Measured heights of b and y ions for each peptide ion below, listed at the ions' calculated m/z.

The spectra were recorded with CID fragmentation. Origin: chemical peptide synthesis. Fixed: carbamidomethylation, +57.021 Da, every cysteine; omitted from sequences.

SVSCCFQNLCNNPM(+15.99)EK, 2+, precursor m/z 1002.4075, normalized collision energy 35
[423.191,2] = y3;
[434.170,1] = b4;
[511.226,1] = y8^2;
[520.244,51] = y4;
[568.247,1] = y9^2;
[594.201,2] = b5;
[632.276,4] = y10^2;
[634.286,22] = y5;
[741.269,3] = b6;
[748.329,26] = y6;
[785.826,5] = y12^2;
[865.841,22] = y13^2;
[869.328,10] = b7;
[908.360,77] = y7;
[909.357,100] = y14^2;
[983.371,7] = b8;
[1021.444,25] = y8;
[1096.455,24] = b9;
[1135.487,45] = y9;
[1256.486,7] = b10;
[1263.546,21] = y10;
[1370.529,12] = b11;
[1410.614,11] = y11;
[1484.572,27] = b12;
[1570.645,7] = y12;
[1581.624,1] = b13;
[1728.660,2] = b14;
[1730.675,1] = y13;
[1817.707,1] = y14;
[1857.702,3] = b15

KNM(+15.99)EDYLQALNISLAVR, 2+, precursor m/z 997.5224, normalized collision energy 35
[345.224,6] = y3;
[390.181,1] = b3;
[443.279,1] = y8^2;
[458.309,7] = y4;
[478.798,1] = y9^2;
[519.223,3] = b4;
[542.827,1] = y10^2;
[545.341,29] = y5;
[555.250,1] = b9^2;
[599.369,2] = y11^2;
[634.250,16] = b5;
[658.425,14] = y6;
[680.901,1] = y12^2;
[725.356,1] = b12^2;
[738.414,1] = y13^2;
[768.872,2] = b13^2;
[772.468,43] = y7;
[797.313,7] = b6;
[802.936,1] = y14^2;
[825.414,1] = b14^2;
[860.932,2] = b15^2;
[876.453,2] = y15^2;
[885.552,34] = y8;
[910.398,16] = b7;
[910.467,16] = b16^2;
[933.475,14] = y16^2;
[956.589,100] = y9

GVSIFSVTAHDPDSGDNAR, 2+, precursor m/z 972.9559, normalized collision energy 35
[357.213,2] = b4;
[360.199,10] = y3;
[473.697,1] = y9^2;
[475.226,1] = y4;
[500.267,3] = b10^2;
[504.282,1] = b5;
[532.247,2] = y5;
[542.226,1] = y10^2;
[577.745,1] = y11^2;
[591.314,1] = b6;
[606.306,1] = b12^2;
[619.279,35] = y6;
[628.269,1] = y12^2;
[663.820,1] = b13^2;
[677.803,2] = y13^2;
[690.382,2] = b7;
[707.336,1] = b14^2;
[721.319,5] = y14^2;
[734.306,1] = y7;
[735.847,1] = b15^2;
[791.430,2] = b8;
[793.360,1] = b16^2;
[794.853,7] = y15^2;
[831.359,100] = y8;
[850.382,2] = b17^2;
[851.395,6] = y16^2;
[862.467,1] = b9;
[885.900,2] = b18^2;
[894.911,8] = y17^2;
[944.445,5] = y18^2;
[946.386,28] = y9;
[999.526,11] = b10;
[1083.445,34] = y10;
[1114.553,60] = b11;
[1154.482,20] = y11;
[1211.605,1] = b12;
[1255.530,41] = y12;
[1326.632,23] = b13;
[1354.598,7] = y13;
[1413.664,1] = b14;
[1441.630,13] = y14;
[1470.686,1] = b15;
[1585.713,11] = b16;
[1588.699,7] = y15;
[1699.756,1] = b17;
[1701.783,1] = y16;
[1770.793,2] = b18;
[1788.815,1] = y17

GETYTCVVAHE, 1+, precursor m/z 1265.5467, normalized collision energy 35
[356.156,1] = y3;
[451.182,1] = b4;
[455.225,6] = y4;
[552.230,2] = b5;
[554.293,3] = y5;
[712.261,2] = b6;
[714.324,5] = y6;
[811.329,5] = b7;
[815.372,9] = y7;
[910.398,8] = b8;
[978.435,4] = y8;
[981.435,15] = b9;
[1079.483,19] = y9;
[1118.494,100] = b10;
[1208.525,1] = y10

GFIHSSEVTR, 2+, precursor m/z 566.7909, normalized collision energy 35
[175.119,2] = y1;
[205.097,5] = b2;
[271.640,1] = b5^2;
[276.167,4] = y2;
[296.158,1] = y5^2;
[315.156,1] = b6^2;
[318.181,3] = b3;
[375.235,9] = y3;
[408.204,84] = y7^2;
[429.211,1] = b8^2;
[455.240,47] = b4;
[464.746,39] = y8^2;
[504.278,7] = y4;
[538.280,12] = y9^2;
[542.272,17] = b5;
[591.310,31] = y5;
[629.304,1] = b6;
[678.342,100] = y6;
[758.347,5] = b7;
[815.401,59] = y7;
[857.415,5] = b8;
[928.485,6] = y8;
[958.463,3] = b9;
[1075.553,1] = y9

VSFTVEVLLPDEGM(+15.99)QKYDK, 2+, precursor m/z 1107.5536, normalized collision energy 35
[334.176,1] = b3;
[425.203,3] = y3;
[435.224,2] = b4;
[534.292,2] = b5;
[553.298,1] = y4;
[565.245,1] = y9^2;
[613.772,1] = y10^2;
[663.335,5] = b6;
[670.314,2] = y11^2;
[681.357,2] = y5;
[726.856,6] = y12^2;
[762.403,5] = b7;
[776.390,10] = y13^2;
[828.392,2] = y6;
[875.487,16] = b8;
[885.413,11] = y7;
[890.445,9] = y15^2;
[895.456,2] = b16^2;
[940.969,3] = y16^2;
[976.987,3] = b17^2;
[988.571,16] = b9;
[1014.456,26] = y8;
[1014.503,26] = y17^2;
[1058.019,4] = y18^2;
[1085.624,9] = b10;
[1129.483,5] = y9;
[1200.651,1] = b11;
[1226.536,100] = y10;
[1329.694,4] = b12;
[1339.620,24] = y11;
[1386.715,1] = b13;
[1452.704,17] = y12;
[1533.750,1] = b14;
[1551.772,3] = y13;
[1661.809,2] = b15;
[1680.815,3] = y14;
[1779.883,1] = y15;
[1880.931,1] = y16;
[1952.967,1] = b17

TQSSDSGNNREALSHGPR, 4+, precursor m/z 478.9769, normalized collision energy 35
[136.589,1] = y2^2;
[156.089,1] = y4^3;
[165.100,1] = y3^2;
[175.119,1] = y1;
[185.100,1] = y5^3;
[230.114,7] = b2;
[233.630,1] = y4^2;
[246.473,1] = y7^3;
[272.172,1] = y2;
[277.146,1] = y5^2;
[289.487,1] = y8^3;
[317.146,1] = b3;
[329.193,1] = y3;
[333.688,1] = y6^2;
[369.206,2] = y7^2;
[379.535,1] = y10^3;
[417.550,1] = y11^3;
[433.728,1] = y8^2;
[436.557,1] = y12^3;
[465.568,16] = y13^3;
[511.778,1] = y9^2;
[519.205,1] = b5;
[524.226,1] = b10^2;
[528.905,2] = b15^3;
[532.921,9] = y15^3;
[547.912,1] = b16^3;
[553.284,1] = y5;
[561.931,100] = y16^3;
[568.800,1] = y10^2;
[580.263,1] = b17^3;
[588.747,1] = b11^2;
[604.617,1] = y17^3;
[624.266,1] = b12^2;
[625.821,1] = y11^2;
[654.332,1] = y12^2;
[663.258,1] = b7;
[666.368,1] = y6;
[697.848,2] = y13^2;
[724.324,1] = b14^2;
[737.405,1] = y7;
[755.361,3] = y14^2;
[777.301,1] = b8;
[798.877,1] = y15^2;
[842.393,1] = y16^2;
[866.448,1] = y8

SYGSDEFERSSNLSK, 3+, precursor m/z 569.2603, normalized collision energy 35
[174.118,1] = y3^2;
[231.140,1] = y4^2;
[234.145,1] = y2;
[251.103,20] = b2;
[274.656,1] = y5^2;
[308.124,2] = b3;
[318.172,1] = y6^2;
[347.229,1] = y3;
[395.156,1] = b4;
[396.222,1] = y7^2;
[460.743,1] = y8^2;
[461.272,1] = y4;
[510.183,1] = b5;
[534.278,5] = y9^2;
[536.223,1] = b9^2;
[548.304,4] = y5;
[579.739,1] = b10^2;
[598.799,3] = y10^2;
[623.255,1] = b11^2;
[635.336,1] = y6;
[639.226,1] = b6;
[656.312,8] = y11^2;
[680.276,1] = b12^2;
[699.828,9] = y12^2;
[728.339,100] = y13^2;
[780.334,1] = b14^2;
[786.294,1] = b7;
[791.437,1] = y7;
[809.871,5] = y14^2;
[915.337,1] = b8;
[920.480,1] = y8;
[1067.548,1] = y9;
[1071.438,1] = b9;
[1196.591,1] = y10;
[1245.502,1] = b11;
[1311.618,1] = y11

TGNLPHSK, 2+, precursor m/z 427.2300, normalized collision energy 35
[147.113,3] = y1;
[159.076,9] = b2;
[234.145,14] = y2;
[273.119,34] = b3;
[291.174,1] = y5^2;
[310.661,1] = b6^2;
[348.195,19] = y6^2;
[354.177,1] = b7^2;
[371.204,5] = y3;
[376.706,13] = y7^2;
[386.203,27] = b4;
[468.257,100] = y4;
[483.256,1] = b5;
[581.341,21] = y5;
[620.315,14] = b6;
[695.383,23] = y6;
[707.347,7] = b7;
[752.405,5] = y7